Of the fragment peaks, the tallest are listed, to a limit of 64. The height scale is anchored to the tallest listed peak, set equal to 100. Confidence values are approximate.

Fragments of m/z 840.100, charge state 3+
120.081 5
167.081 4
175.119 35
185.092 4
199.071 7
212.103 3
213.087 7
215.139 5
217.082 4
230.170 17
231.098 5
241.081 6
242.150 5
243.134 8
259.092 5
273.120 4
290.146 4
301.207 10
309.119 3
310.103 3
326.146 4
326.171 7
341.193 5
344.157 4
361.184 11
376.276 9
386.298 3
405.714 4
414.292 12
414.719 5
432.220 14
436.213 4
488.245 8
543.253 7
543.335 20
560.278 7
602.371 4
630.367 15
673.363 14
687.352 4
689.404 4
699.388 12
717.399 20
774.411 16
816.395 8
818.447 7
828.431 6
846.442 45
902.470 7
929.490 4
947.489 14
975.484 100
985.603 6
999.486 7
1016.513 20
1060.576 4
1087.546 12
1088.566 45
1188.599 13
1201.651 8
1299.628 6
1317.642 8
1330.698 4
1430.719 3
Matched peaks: 175.119 is y1 +R, 290.146 is y2 +D, 361.184 is y3 +A, 432.220 is y4 +A, 560.278 is y5 +Q, 673.363 is y6 +L, 774.411 is y7 +T, 902.470 is y8 +Q, 1016.513 is y9 +N, 1087.546 is y10 +A, 1188.599 is y11 +T, 1317.642 is y12 +E, 1430.719 is y13 +L, 301.207 is b1 +(tmt)-A, 414.292 is b2 +L, 543.335 is b3 +E, 630.367 is b4 +S, 717.399 is b5 +S, 846.442 is b6 +E, 975.484 is b7 +E, 1088.566 is b8 +L, 1201.651 is b9 +L, 1330.698 is b10 +E, 273.120 is y2-NH3, 344.157 is y3-NH3, 543.253 is y5-NH3, 999.486 is y9-NH3, 1299.628 is y12-H2O, 699.388 is b5-H2O, 828.431 is b6-H2O, 386.298 is a2, 602.371 is a4, 689.404 is a5, 818.447 is a6, 947.489 is a7, 1060.576 is a8, 199.071 is int. ES-H2O, 213.087 is int. ET-H2O, 215.139 is int. TL, 217.082 is int. ES, 231.098 is int. ET, 241.081 is int. EE-H2O, 242.150 is int. LQ, 243.134 is int. LE, 259.092 is int. EE, 230.170 is whole tag
Possible identities:
* (tmt)-ALESSEELLETANQTLQAADR (0.99)
PTMs: a TMT 6/10/11-plex tag on the N-terminus; Chemical formula: C102[13C]4H177N28[15N]O41; Theoretical neutral mass: 2517.2761 Da; Explained intensity: 87%; Backbone bonds with an ion: 20 of 20; Protein's organism: Rattus norvegicus; Order taken from the database: none

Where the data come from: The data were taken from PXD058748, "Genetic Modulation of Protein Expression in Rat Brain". The sample material stems from Rattus norvegicus. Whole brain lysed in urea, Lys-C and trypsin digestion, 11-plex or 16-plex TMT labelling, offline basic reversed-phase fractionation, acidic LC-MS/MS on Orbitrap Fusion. Recorded for this sample: material: whole brain. Proteins were proteolysed with trypsin. The mass spectrometer used was Orbitrap Fusion, with HCD as the fragmentation method.